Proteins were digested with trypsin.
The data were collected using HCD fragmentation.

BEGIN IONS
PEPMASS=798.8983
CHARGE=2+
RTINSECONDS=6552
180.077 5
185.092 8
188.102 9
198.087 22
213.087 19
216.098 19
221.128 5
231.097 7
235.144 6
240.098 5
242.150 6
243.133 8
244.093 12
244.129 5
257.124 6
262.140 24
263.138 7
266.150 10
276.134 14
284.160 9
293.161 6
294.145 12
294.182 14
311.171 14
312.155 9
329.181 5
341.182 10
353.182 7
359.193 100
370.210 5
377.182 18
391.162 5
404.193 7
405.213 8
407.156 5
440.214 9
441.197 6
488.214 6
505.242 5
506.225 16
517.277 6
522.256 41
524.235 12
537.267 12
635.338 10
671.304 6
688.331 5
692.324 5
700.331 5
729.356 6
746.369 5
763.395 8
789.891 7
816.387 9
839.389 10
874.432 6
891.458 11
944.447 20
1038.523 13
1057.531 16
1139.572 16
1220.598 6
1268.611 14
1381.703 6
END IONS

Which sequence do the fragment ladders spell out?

Given a precursor m/z of 798.8983 and a charge of 2+, the neutral mass equals 1595.782 Da.

Start at 19.018 (water plus a proton) and follow the y series from the C-terminus:
y2 262.140: +243.122 = possibly D + K, or R + S
y3 359.193: +97.053 = P
y4 522.256: +163.063 = Y
y5 635.338: +113.082 = L/I
y6 763.395: +128.057 = Q
y7 891.458: +128.063 = Q
y8 1038.523: +147.065 = F
y9 1139.572: +101.049 = T
y10 1268.611: +129.039 = E
y11 1381.703: +113.092 = L/I
Step from the final y ion to the whole peptide (MH+): 215.09 = possibly N + T, or Q + S

b series from the N-terminal end, starting value H+ (1.007):
b2 216.098: +215.091 = possibly N + T, or Q + S
b3 329.181: +113.083 = L/I

Combined: [215.091]LETFQQLYP[243.122]. These steps give only the mass of each gap. L is written for L/I.

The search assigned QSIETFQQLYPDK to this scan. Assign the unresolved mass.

QS weighs 215.091, for the gap of 215.091.
DK weighs 243.122, for the gap of 243.122.
Total: 1595.783 Da calculated, 1595.782 Da from the precursor.

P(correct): 0.99
Assigned peaks: 185.092 internal PD-28 | 188.102 a_2 | 198.087 b_2-18 | 213.087 internal PD | 216.098 b_2 | 231.097 internal ET | 242.150 internal QL | 243.133 internal IE | 244.129 y_2-18 | 257.124 internal QQ | 262.140 y_2 | 276.134 internal FQ | 311.171 b_3-18 | 312.155 b_3-17 | 329.181 b_3 | 341.182 y_3-18 | 359.193 y_3 | 370.210 internal QQL | 377.182 internal TFQ | 404.193 internal FQQ | 405.213 internal QLY | 440.214 b_4-18 | 441.197 b_4-17 | 505.242 internal TFQQ | 506.225 internal ETFQ | 517.277 internal FQQL | 522.256 y_4 | 635.338 y_5 | 688.331 b_6-18 | 746.369 y_6-17 | 763.395 y_6 | 789.891 p-18^2 | 816.387 b_7-18 | 874.432 y_7-17 | 891.458 y_7 | 944.447 b_8-18 | 1038.523 y_8 | 1057.531 b_9-18 | 1139.572 y_9 | 1220.598 b_10-18 | 1268.611 y_10 | 1381.703 y_11